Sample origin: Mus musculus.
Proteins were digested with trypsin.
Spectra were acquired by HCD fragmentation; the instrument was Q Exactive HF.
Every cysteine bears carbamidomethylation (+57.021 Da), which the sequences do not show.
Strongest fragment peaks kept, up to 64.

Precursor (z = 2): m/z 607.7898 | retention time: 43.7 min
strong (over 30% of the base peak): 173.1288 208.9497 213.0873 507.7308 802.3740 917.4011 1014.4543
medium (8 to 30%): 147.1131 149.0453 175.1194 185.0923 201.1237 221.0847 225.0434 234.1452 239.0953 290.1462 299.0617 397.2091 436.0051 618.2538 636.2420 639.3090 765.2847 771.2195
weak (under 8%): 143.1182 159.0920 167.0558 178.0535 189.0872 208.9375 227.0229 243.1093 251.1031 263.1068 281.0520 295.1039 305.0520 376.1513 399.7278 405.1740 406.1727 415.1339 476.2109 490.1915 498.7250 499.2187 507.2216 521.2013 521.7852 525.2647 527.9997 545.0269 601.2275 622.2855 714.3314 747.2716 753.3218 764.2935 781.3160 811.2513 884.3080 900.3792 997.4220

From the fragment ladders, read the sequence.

A precursor at m/z 607.7898 with charge 2+ means a neutral mass of 1213.565 Da.

For the y series, read from the C-terminus and start from water plus a proton (19.018):
y1 147.1131: +128.0953 = K
y2 234.1452: +87.0321 = S
y3 397.2091: +163.0639 = Y
y4 525.2647: +128.0556 = Q
y5 639.3090: +114.0443 = N
y6 802.3740: +163.0650 = Y
y7 917.4011: +115.0271 = D
y8 1014.4543: +97.0532 = P
Step from the last y ion to MH+: 200.12 = possibly L/I + S, or T + V

The steps fix [200.12 Da]PDYNQYSK, where a mass stands for residues that they leave open.

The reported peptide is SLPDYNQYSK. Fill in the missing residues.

200.12 = SL (calculated 200.116)
The whole peptide comes to 1213.562 Da, against 1213.565 measured.

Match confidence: confident, 99%
Assignments: [(147.1131, "y1"), (173.1288, "a2"), (185.0923, "internal PD-28"), (201.1237, "b2"), (213.0873, "internal PD"), (234.1452, "y2"), (243.1093, "internal NQ"), (251.1031, "internal YS"), (376.1513, "internal PDY"), (397.2091, "y3"), (406.1727, "internal YNQ"), (490.1915, "internal PDYN"), (498.7250, "y8-18^2"), (499.2187, "y8-17^2"), (507.7308, "y8^2"), (521.2013, "internal DYNQ"), (525.2647, "y4"), (618.2538, "internal PDYNQ"), (622.2855, "y5-17"), (639.3090, "y5"), (781.3160, "internal PDYNQY"), (802.3740, "y6"), (900.3792, "y7-17"), (917.4011, "y7"), (997.4220, "y8-17"), (1014.4543, "y8")]